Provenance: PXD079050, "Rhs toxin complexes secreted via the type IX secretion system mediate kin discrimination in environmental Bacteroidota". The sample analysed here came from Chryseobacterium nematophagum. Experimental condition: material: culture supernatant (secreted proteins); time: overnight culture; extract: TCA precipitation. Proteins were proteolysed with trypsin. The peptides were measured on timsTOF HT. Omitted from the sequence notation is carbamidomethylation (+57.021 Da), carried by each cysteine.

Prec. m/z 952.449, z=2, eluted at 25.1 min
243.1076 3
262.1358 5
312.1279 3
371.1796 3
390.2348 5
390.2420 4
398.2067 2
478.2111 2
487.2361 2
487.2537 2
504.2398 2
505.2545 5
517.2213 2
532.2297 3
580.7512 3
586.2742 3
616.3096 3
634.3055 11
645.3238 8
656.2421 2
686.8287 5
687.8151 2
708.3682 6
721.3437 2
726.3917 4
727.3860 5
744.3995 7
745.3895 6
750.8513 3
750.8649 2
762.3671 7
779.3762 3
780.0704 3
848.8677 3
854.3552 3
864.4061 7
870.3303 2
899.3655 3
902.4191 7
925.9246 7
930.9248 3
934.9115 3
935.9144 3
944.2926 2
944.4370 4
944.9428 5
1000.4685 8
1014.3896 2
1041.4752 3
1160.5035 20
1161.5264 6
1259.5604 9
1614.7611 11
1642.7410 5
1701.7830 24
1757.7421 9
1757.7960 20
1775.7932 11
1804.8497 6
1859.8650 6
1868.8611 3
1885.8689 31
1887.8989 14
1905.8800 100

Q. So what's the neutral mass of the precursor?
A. 1902.883 Da, found by subtracting 1.00728 from the m/z and multiplying the difference by 2.

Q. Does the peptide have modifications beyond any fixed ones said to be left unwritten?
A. No modifications to list.

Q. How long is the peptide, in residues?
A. Length: 18 residues.

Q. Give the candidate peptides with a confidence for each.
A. TTSGGGALVCHTQEDKDK (confidence 99%)

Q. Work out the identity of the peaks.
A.
- 243.1076: internal GGGA
- 262.1358: y2
- 390.2348: y3
- 487.2537: y4-18
- 504.2398: a7
- 505.2545: y4
- 532.2297: b7
- 580.7512: y9^2
- 634.3055: y5
- 645.3238: b8
- 686.8287: y11^2
- 726.3917: b9-18
- 744.3995: b9
- 750.8649: y13^2
- 762.3671: y6
- 779.3762: y14^2
- 1000.4685: y8
- 1041.4752: b11
- 1160.5035: y9
- 1259.5604: y10
- 1614.7611: y15
- 1642.7410: b16
- 1701.7830: y16
- 1757.7960: b17

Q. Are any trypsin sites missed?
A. Missed after K16; count 1.

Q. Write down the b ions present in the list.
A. b7, b8, b9, b11, b16 and b17.